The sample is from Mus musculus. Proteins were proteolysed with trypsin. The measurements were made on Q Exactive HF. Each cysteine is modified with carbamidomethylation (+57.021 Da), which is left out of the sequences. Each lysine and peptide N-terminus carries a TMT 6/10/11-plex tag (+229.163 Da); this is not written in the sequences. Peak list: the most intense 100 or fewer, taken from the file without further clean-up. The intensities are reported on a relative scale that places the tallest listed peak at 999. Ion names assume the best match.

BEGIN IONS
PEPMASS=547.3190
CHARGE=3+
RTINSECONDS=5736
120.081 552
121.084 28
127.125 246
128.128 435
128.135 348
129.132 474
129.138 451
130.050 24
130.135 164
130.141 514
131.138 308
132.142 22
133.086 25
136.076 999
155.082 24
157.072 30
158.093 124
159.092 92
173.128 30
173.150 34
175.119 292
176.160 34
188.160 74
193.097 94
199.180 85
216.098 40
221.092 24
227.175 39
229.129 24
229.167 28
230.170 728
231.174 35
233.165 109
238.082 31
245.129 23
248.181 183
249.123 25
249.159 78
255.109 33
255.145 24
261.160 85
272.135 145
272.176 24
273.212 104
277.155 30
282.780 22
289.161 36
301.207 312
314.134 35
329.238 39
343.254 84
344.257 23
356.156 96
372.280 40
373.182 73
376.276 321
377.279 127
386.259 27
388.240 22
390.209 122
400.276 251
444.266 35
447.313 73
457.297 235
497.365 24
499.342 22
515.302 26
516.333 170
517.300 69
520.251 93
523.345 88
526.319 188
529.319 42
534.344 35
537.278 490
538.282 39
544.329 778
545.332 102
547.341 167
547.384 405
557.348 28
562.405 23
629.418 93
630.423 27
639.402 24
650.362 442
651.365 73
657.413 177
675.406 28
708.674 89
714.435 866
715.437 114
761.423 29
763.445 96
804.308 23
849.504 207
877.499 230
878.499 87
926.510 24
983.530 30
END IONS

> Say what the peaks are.
| m/z | ion |
|---|---|
| 120.08 | immonium F |
| 121.08 | immonium F iso1 |
| 127.13 | tag reporter |
| 128.13 | tag reporter |
| 128.14 | tag reporter |
| 129.13 | tag reporter |
| 129.14 | tag reporter |
| 130.14 | tag reporter |
| 130.14 | tag reporter |
| 131.14 | tag reporter |
| 132.14 | tag reporter iso1 |
| 136.08 | immonium Y |
| 158.09 | y1-17 |
| 175.12 | y1 |
| 193.10 | internal GY-28 |
| 199.18 | internal LL-28 |
| 216.10 | internal TN |
| 221.09 | internal GY |
| 227.18 | internal LL |
| 230.17 | cleaved tag |
| 231.17 | cleaved tag iso1 |
| 233.17 | internal LF-28 |
| 249.12 | internal FT |
| 249.16 | internal YL-28 |
| 261.16 | internal LF |
| 272.14 | y2-17 |
| 273.21 | a1 |
| 277.16 | internal YL |
| 289.16 | y2 |
| 301.21 | b1 |
| 372.28 | a2 |
| 373.18 | y3-17 |
| 390.21 | y3 |
| 400.28 | b2 |
| 457.30 | b3 |
| 516.33 | a4 |
| 520.25 | y4-17 |
| 526.32 | b4-18 |
| 537.28 | y4 |
| 538.28 | y4 iso1 |
| 544.33 | b4 |
| 545.33 | b4 iso1 |
| 629.42 | a5 |
| 630.42 | a5 iso1 |
| 639.40 | b5-18 |
| 650.36 | y5 |
| 651.37 | y5 iso1 |
| 657.41 | b5 |
| 714.44 | b6 |
| 715.44 | b6 iso1 |
| 763.45 | y6 |
| 849.50 | a7 |
| 877.50 | b7 |
| 878.50 | b7 iso1 |
| 926.51 | y7 |
| 983.53 | y8 |

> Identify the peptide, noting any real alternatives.
AVGSIGYLLFTNR
Match confidence: very strong, 99%